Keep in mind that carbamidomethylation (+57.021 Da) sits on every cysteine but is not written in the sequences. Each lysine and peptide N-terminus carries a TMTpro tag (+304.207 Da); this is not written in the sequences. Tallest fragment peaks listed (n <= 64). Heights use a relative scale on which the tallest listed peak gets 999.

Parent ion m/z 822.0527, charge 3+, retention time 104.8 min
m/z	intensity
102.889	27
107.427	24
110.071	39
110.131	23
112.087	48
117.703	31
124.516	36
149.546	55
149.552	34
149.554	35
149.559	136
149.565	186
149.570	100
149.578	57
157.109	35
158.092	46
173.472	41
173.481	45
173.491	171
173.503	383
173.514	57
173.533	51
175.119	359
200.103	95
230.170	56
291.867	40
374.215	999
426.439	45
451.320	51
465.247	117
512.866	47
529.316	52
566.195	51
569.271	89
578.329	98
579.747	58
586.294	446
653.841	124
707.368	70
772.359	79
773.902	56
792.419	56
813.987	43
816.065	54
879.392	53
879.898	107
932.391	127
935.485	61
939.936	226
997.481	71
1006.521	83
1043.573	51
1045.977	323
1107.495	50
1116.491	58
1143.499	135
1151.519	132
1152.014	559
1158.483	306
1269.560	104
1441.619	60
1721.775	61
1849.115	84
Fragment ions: y(1) (175.119); y(3) (374.215); y(5) (586.294); y(7) (772.359); y(8) (932.391); y(10) (1158.483); y(10)^2 (579.747); y(16)^2 (879.392); b(1) (465.247); b(2) (578.329); b(3) (707.368); b(5) (935.485); b(6) (1006.521); b(9)^2 (653.841); b(14)^2 (939.936); b(16)^2 (1045.977); y(1)-H2O (157.109); y(1)-NH3 (158.092); y(5)-NH3 (569.271); y(13)-NH3 (1441.619); int(AQ) (200.103); imm. R-NH3 (112.087); y(16)^2 M+1 (879.898)
First choice: CLEDLASGRPECGEPDAQR (high)
Precursor mass error: -3.3 ppm | Explained intensity: 54% | Cleavages seen: 11 of 18 | Protein: Nuclear pore complex protein Nup85 (Nup85, Q8R480) | Position in protein: 603-621 | Protein's organism: Mus musculus

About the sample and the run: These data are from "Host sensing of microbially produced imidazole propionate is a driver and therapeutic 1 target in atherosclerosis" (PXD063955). Taxon: Mus musculus. Peptides were generated by digestion with trypsin. MS instrument: Orbitrap Fusion | fragmentation: HCD.